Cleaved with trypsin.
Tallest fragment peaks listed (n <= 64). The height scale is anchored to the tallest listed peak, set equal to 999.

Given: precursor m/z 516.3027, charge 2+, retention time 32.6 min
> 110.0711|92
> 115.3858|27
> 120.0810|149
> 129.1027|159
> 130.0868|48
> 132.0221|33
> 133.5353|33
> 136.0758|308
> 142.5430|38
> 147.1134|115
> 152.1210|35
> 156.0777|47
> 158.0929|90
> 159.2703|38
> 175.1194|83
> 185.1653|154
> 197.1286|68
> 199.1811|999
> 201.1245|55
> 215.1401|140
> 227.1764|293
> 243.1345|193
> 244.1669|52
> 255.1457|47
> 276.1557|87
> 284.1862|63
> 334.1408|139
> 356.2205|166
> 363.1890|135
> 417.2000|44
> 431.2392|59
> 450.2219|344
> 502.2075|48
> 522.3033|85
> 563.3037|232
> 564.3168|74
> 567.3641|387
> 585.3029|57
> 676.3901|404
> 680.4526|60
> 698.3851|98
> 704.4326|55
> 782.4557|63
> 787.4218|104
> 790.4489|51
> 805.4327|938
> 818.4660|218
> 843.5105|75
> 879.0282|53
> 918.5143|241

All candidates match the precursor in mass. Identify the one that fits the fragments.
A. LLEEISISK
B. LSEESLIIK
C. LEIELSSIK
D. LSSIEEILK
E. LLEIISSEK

E: LLEIISSEK. The number of matched b and y ions is 6 for A, 3 for B, 5 for C, 3 for D and 10 for E.

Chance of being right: 99%
Matched peaks: a2 at 199.1811, y7 at 805.4327, y6 at 676.3901, y4 at 450.2219, b2 at 227.1764, y8 at 918.5143, y5 at 563.3037, int. LE at 243.1345, b3 at 356.2205, y1-H2O at 129.1027, int. LE-CO at 215.1401, y3 at 363.1890, y1 at 147.1134, y7-H2O at 787.4218, y2 at 276.1557, int. IS at 201.1245, y1-NH3 at 130.0868, int. ISSE at 417.2000